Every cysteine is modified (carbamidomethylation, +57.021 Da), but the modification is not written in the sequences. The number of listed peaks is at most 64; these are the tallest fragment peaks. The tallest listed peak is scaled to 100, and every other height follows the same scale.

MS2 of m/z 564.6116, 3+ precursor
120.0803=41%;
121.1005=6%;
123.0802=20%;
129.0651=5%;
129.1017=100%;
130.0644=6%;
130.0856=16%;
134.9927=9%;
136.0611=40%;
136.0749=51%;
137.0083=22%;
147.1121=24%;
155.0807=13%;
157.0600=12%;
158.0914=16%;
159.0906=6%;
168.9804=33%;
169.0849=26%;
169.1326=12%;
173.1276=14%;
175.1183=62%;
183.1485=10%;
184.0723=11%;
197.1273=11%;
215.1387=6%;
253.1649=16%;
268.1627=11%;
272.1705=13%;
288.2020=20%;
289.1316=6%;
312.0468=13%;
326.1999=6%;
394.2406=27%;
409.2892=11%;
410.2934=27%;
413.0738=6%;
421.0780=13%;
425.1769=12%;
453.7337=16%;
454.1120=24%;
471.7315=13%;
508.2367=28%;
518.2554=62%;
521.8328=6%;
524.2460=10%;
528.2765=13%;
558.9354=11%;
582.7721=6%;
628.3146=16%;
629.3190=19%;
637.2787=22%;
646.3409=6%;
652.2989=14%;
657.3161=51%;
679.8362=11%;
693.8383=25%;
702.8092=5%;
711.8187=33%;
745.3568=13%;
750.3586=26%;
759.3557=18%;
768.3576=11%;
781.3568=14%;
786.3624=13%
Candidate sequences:
#1 LREEEERLEAMMR, probability 0.99
Mods: none
Bond coverage: 10 of 12
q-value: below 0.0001
Stretches of unproven order: L1-R2
Fragment matches: y1-17 at 158.0914 | y1 at 175.1183 | b2-17 at 253.1649 | y2-17 at 289.1316 | y7^2 at 453.7337 | b7^2 at 471.7315 | y4 at 508.2367 | y8^2 at 518.2554 | b4 at 528.2765 | precursor-17^3 at 558.9354 | y9^2 at 582.7721 | b10^2 at 628.3146 | a5 at 629.3190 | y5 at 637.2787 | b5 at 657.3161 | b11^2 at 693.8383 | y11-18^2 at 702.8092 | y11^2 at 711.8187 | y6 at 750.3586 | b12^2 at 759.3557 | b6-18 at 768.3576 | y12-17^2 at 781.3568 | b6 at 786.3624

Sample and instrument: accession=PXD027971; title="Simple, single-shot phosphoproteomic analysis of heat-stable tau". Species listed for the study: Macaca mulatta and Rattus norvegicus. Proteolysis: trypsin. MS used: Q Exactive.